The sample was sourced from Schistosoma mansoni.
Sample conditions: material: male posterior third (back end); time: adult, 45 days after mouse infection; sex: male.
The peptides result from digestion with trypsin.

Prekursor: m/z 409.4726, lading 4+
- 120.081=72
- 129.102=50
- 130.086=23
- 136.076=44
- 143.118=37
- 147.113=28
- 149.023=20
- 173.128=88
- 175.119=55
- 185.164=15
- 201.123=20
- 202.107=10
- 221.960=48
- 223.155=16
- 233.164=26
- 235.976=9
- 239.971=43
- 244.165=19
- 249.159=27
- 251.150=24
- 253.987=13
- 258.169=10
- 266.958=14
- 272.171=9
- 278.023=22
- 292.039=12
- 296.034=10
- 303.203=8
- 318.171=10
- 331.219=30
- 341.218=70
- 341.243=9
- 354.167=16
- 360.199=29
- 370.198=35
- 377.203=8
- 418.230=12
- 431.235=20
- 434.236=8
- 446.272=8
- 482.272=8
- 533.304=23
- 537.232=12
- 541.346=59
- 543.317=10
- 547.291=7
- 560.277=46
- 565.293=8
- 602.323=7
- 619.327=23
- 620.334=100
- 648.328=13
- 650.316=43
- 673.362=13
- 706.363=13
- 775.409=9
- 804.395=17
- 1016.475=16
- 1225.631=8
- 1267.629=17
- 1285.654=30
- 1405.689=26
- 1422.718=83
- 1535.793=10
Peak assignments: y1 +R = 175.119, y2 +R = 331.219, y4 +TD = 547.291, y6 +QE = 804.395, y8 +PD = 1016.475, y10 +LR = 1285.654, y11 +H = 1422.718, y12 +I = 1535.793, y11-NH3 = 1405.689, a2 = 185.164
Match: VIHLRPDQETDRR
Certainty: 0.99
PTMs: none | Chemical formula: C68H115N25O22 | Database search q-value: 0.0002 | Source protein: Eukaryotic peptide chain release factor subunit 1 (G4LVG1) | Organism: Schistosoma mansoni | Precursor neutral mass: 1633.861 Da